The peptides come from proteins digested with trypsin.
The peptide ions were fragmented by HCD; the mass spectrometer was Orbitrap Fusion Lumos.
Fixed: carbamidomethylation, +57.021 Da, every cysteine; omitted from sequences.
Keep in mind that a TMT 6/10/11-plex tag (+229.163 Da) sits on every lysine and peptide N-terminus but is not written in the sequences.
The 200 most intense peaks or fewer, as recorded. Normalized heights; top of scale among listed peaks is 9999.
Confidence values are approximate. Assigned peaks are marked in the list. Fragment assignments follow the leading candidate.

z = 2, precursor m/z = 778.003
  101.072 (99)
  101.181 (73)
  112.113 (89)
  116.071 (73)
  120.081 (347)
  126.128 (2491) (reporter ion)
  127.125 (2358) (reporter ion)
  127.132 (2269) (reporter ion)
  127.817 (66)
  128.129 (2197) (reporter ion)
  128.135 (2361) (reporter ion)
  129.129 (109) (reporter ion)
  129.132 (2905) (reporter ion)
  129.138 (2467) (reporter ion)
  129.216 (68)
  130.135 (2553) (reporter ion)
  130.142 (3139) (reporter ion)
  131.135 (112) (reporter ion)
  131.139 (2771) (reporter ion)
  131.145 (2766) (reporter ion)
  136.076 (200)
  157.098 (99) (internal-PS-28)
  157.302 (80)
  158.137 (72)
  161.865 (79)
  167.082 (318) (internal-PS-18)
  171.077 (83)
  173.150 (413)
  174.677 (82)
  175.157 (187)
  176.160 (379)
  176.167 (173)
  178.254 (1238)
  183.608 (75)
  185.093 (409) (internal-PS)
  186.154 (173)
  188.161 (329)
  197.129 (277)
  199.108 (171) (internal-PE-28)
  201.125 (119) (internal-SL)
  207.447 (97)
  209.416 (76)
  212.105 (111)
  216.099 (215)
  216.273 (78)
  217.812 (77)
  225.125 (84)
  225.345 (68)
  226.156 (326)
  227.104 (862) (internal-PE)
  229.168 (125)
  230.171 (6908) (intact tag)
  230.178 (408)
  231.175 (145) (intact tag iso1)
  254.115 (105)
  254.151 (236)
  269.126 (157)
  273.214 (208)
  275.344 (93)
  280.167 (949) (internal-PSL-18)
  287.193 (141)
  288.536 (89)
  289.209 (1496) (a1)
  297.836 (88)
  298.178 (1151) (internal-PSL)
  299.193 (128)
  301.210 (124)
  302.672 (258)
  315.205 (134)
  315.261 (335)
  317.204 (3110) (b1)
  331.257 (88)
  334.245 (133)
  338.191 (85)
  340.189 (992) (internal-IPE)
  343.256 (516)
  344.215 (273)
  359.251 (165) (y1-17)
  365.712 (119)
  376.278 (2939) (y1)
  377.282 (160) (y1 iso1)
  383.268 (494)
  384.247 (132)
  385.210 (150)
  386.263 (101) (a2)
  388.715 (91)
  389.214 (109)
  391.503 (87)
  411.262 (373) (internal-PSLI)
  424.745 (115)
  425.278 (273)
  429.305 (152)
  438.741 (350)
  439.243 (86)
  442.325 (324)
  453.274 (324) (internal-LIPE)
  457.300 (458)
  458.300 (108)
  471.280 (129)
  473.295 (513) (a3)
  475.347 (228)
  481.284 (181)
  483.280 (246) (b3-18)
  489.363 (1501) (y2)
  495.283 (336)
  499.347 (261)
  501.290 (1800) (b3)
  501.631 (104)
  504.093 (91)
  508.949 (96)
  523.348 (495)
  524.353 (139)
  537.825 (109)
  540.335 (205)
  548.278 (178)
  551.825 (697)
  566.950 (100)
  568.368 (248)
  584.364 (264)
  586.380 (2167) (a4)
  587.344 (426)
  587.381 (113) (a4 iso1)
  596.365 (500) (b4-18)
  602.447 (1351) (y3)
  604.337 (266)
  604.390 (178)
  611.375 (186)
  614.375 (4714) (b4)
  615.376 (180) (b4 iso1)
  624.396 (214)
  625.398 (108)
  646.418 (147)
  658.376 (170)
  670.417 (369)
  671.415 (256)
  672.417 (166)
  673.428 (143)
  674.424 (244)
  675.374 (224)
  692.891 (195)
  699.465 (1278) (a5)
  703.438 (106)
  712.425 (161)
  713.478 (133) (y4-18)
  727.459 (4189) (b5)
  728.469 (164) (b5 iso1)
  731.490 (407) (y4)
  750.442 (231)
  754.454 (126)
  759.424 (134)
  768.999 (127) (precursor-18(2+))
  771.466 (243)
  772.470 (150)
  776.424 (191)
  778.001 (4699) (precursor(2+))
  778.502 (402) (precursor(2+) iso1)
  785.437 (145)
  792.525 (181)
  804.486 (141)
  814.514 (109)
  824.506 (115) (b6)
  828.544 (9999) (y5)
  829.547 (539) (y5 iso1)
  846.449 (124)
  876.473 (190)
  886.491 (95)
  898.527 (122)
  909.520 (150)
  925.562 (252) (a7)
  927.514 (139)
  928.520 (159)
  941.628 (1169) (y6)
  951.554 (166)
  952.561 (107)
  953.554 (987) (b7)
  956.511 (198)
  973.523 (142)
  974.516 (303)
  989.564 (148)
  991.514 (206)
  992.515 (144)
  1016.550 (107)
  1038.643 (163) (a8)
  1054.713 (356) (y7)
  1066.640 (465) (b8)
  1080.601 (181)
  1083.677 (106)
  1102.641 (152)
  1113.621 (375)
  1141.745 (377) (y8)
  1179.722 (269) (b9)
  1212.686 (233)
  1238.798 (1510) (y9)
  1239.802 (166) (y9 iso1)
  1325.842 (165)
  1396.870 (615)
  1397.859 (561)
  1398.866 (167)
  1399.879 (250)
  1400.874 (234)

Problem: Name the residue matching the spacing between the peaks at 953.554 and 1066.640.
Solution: A residue mass of 113.084, that of leucine or isoleucine (L/I), matches the observed gap of 113.086.

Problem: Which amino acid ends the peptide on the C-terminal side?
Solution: That is lysine (K).

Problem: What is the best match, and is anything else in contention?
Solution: SPSLIPEILK (99%)

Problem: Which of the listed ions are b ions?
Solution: b1, b3, b4, b5, b6, b7, b8 and b9.

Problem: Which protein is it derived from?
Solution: Cystathionine gamma-synthase (Dhaf_1383, B8G2C1), residues 302 to 311.

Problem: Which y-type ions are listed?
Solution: y1, y2, y3, y4, y5, y6, y7, y8 and y9.